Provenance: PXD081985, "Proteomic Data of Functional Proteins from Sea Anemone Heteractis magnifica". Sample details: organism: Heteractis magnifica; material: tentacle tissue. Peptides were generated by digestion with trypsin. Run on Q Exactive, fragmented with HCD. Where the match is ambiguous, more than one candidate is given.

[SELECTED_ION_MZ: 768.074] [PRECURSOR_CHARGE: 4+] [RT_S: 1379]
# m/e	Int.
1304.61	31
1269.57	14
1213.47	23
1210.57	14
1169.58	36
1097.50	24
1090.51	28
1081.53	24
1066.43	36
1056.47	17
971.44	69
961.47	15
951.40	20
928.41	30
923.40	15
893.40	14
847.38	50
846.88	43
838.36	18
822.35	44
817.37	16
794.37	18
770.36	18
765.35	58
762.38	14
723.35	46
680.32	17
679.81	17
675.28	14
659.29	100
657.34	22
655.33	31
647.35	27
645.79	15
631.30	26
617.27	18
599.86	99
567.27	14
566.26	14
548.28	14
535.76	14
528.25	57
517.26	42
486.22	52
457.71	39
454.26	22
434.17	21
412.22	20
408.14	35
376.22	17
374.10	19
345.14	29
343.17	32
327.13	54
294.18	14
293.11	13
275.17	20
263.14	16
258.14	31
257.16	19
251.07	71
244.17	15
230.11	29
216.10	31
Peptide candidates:
1) RADQGMYEDM[Oxidation]YYGNPYRGDN[Deamidated]GWHQK selected as M+1 - 0.90
Peak annotations:
* 275.17 = y2
* 655.33 = y5
* 770.36 = y6
* 679.81 = y11 2+
* 765.35 = y13 2+
* 846.88 = y14 2+
* 928.41 = y15 2+
* 343.17 = b3
* 528.25 = b5
* 659.29 = b6
* 822.35 = b7
* 951.40 = b8
* 1066.43 = b9
* 1213.47 = b10
* 257.16 = y2-H2O
* 258.14 = y2-NH3
* 838.36 = y14-NH3 2+
* 631.30 = a6
* 923.40 = a8
* 408.14 = internal YED
* 680.32 = y11 2+ isotope
* 847.38 = y14 2+ isotope